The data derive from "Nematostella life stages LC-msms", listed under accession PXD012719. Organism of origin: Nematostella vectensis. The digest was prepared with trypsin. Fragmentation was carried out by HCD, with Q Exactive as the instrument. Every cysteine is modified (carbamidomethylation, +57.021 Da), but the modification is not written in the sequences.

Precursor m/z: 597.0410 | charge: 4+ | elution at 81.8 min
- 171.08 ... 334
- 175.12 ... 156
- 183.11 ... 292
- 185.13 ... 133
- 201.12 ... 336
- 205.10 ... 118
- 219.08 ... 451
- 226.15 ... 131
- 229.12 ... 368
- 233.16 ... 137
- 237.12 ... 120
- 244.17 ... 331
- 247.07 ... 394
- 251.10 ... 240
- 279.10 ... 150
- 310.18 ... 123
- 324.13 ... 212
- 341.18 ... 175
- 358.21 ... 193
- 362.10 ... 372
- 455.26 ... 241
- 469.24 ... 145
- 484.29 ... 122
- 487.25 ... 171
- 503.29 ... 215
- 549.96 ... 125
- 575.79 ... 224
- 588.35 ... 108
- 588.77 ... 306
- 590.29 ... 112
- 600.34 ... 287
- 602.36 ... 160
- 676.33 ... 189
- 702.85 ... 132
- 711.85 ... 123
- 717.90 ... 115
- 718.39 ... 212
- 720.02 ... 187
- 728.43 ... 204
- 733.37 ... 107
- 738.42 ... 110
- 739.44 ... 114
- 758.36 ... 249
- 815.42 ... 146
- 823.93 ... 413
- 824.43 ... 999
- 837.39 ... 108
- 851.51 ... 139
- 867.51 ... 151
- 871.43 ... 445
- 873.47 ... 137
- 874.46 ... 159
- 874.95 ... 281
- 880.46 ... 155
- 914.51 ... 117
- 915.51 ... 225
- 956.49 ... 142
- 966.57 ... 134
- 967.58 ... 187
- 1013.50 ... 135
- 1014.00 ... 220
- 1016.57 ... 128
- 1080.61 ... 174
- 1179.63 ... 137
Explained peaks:
201.12,a2
226.15,y2-H2O
229.12,b2
244.17,y2
341.18,y3-NH3
358.21,y3
362.10,internal DMD
469.24,y4-H2O
487.25,y4
600.34,y5
717.90,y11++
728.43,y6
815.42,y13-NH3++
823.93,y13++
874.46,y14++
874.95,y14++ M+1
914.51,y7
1013.50,y16++
1014.00,y16++ M+1
First choice: IDMDYTPDKQYTWKIENPK - 0.99
Modifications: none | Molecular formula: C108H161N25O34S | Precursor error: -0.4 ppm | Explained intensity: 32% | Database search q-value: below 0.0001 | Protein match: Vitellogenin (NEMVEDRAFT_v1g205229, A7S177) | Species: Nematostella vectensis | Residues the ladder does not order: I1-D2, D4-Y5, P7-D8, K9-T12, P18-K19